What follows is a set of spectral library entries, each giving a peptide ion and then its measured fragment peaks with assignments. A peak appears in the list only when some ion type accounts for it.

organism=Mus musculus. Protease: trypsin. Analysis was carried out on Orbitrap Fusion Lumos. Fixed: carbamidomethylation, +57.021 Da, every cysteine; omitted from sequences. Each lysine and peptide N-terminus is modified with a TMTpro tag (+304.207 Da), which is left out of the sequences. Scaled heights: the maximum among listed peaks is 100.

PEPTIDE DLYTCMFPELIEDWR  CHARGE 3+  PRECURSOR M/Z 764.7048
120.080; 60 immonium F
136.075; 39 immonium Y
159.091; 18 immonium W
175.118; 16 y1
305.214; 20 tag ion
340.186; 19 PEL internal
358.160; 11 IED internal
361.198; 91 y2
392.246; 9 a1
420.240; 28 b1
505.330; 23 a2
533.324; 62 b2
605.267; 10 y4
668.393; 40 a3
696.388; 50 b3
718.350; 13 y5
779.424; 44 b4-H2O
797.436; 27 b4
831.434; 27 y6
929.470; 18 a5
939.455; 10 b5-H2O
957.464; 40 b5
960.477; 17 y7
1057.528; 100 y8
1088.505; 16 b6
1204.592; 18 y9
Match probability: 99%

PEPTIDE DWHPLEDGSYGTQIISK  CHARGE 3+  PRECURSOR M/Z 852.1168
110.071; 32 immonium H
136.075; 21 immonium Y
183.149; 32 PL-CO internal
201.122; 10 IS internal
211.144; 13 PL internal
235.118; 12 HP internal
305.214; 38 tag ion
324.145; 11 WH internal
340.187; 11 PLE internal
372.193; 27 b3++
420.241; 81 b1
420.720; 24 b4++
451.319; 61 y1
538.351; 72 y2
541.783; 16 b6++
578.326; 25 a2
599.296; 13 b7++
606.319; 37 b2
627.806; 18 b8++
651.436; 48 y3
662.316; 19 b9-H2O++
671.322; 13 b9++
715.383; 100 a3
743.378; 90 b3
Match probability: 99%

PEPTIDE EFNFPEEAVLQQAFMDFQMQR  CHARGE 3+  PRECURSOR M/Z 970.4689
120.080; 26 immonium F
175.119; 12 y1
305.214; 12 tag ion
356.145; 33 PEE internal
427.182; 10 PEEA internal
434.218; 7 y3
434.256; 15 b1
581.325; 9 b2
667.373; 6 a3
695.368; 50 b3
709.344; 33 y5
814.441; 24 a4
824.370; 11 y6
842.435; 100 b4
955.411; 12 y7
1068.531; 10 b6
1102.479; 21 y8
1173.516; 18 y9
1197.572; 17 b7
1268.609; 14 b8
1284.551; 5 y10-NH3
1301.575; 11 y10
1367.679; 7 b9
1412.608; 6 y11-NH3
1429.632; 10 y11
1542.714; 11 y12
Match probability: 99%